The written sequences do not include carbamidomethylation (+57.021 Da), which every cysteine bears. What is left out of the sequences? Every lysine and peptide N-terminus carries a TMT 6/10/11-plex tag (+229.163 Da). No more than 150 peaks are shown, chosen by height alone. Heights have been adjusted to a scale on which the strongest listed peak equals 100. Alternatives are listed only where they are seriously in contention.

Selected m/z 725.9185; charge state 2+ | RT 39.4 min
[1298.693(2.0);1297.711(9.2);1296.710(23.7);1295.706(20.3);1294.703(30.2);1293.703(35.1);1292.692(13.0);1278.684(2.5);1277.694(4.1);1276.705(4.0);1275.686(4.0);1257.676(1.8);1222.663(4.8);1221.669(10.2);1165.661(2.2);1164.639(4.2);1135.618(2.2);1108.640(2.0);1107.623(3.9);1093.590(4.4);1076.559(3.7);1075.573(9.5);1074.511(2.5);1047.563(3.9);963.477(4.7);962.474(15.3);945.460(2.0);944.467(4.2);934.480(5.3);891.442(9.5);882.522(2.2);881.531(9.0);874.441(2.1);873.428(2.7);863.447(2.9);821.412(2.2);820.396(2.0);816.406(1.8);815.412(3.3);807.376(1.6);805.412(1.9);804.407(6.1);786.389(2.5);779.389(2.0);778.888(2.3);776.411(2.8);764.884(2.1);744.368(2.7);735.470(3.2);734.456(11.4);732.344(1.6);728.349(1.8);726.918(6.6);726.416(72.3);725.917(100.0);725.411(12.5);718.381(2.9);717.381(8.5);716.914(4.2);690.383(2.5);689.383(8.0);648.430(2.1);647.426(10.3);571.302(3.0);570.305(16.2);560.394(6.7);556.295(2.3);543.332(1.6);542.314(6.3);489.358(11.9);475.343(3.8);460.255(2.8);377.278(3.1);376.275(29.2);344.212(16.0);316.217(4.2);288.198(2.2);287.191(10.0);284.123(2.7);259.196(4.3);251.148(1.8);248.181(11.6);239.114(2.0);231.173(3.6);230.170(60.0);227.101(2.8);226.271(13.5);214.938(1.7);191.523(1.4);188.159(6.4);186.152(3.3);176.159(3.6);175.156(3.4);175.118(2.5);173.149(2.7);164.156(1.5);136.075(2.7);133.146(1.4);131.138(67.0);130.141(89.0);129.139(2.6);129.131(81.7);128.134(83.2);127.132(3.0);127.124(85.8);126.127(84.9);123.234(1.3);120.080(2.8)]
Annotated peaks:
* 376.275 = y(1)
* 489.358 = y(2)
* 560.394 = y(3)
* 647.426 = y(4)
* 734.456 = y(5)
* 881.531 = y(6)
* 1107.623 = y(8)
* 1164.639 = y(9)
* 287.191 = b(1)
* 344.212 = b(2)
* 570.305 = b(4)
* 717.381 = b(5)
* 804.407 = b(6)
* 891.442 = b(7)
* 962.474 = b(8)
* 1075.573 = b(9)
* 786.389 = b(6)-H2O
* 873.428 = b(7)-H2O
* 944.467 = b(8)-H2O
* 259.196 = a(1)
* 316.217 = a(2)
* 542.314 = a(4)
* 689.383 = a(5)
* 776.411 = a(6)
* 863.447 = a(7)
* 934.480 = a(8)
* 1047.563 = a(9)
* 716.914 = parent-H2O 2+
* 725.917 = parent 2+
* 227.101 = int PE
* 284.123 = int GPE
* 120.080 = imm(F)
* 230.170 = intact tag
* 126.127 = reporter ion
* 127.124 = reporter ion
* 127.132 = reporter ion
* 128.134 = reporter ion
* 129.131 = reporter ion
* 129.139 = reporter ion
* 130.141 = reporter ion
* 131.138 = reporter ion
* 231.173 = intact tag iso1
* 288.198 = b(1) iso1
* 377.278 = y(1) iso1
* 648.430 = y(4) iso1
* 690.383 = a(5) iso1
* 718.381 = b(5) iso1
* 726.416 = parent 2+ iso1
* 726.918 = parent 2+ iso2
* 805.412 = b(6) iso1
* 963.477 = b(8) iso1
Peptide call: GGPEFSSALK
Confidence: 99%
Modified residues: only the fixed ones
Chemical formula: C60[13C]8H109N13[15N]2O19
Monoisotopic mass: 1449.8233 Da
Backbone bonds with an ion: 8 of 9
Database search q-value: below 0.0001
Protein: Protein AATF (AATF, Q9NY61)
Protein positions: 267-276
Protein's organism: Homo sapiens
Order taken from the database: P3-E4

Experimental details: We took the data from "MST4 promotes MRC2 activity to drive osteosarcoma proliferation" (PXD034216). Source organism: Homo sapiens. Recorded for this sample: strain: SaOS-2; material: osteosarcoma cells; tmt mix: MST4 overexpression and empty vector control, three replicates each. Protein digestion was performed with trypsin. Instrument and fragmentation method: Orbitrap Fusion, HCD.